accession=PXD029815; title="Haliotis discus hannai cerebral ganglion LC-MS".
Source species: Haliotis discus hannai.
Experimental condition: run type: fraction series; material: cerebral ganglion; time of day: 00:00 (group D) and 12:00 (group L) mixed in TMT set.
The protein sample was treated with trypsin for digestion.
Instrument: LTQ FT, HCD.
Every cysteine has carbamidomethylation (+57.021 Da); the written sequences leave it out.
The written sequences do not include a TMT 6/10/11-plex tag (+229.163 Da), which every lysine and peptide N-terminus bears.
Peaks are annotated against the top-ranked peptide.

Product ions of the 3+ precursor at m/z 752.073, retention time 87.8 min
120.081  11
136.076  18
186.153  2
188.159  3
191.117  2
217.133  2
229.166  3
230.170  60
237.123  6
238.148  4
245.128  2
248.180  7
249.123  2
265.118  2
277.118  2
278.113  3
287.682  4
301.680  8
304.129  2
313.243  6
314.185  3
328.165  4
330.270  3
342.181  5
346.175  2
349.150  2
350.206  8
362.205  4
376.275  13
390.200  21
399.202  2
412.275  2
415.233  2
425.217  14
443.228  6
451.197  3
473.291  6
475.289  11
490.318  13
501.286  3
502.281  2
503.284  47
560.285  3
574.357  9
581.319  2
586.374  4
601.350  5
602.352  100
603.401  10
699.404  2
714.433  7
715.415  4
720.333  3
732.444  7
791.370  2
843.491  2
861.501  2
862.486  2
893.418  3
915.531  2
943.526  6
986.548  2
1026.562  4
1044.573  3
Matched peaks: nothing assigned
Ranking: none found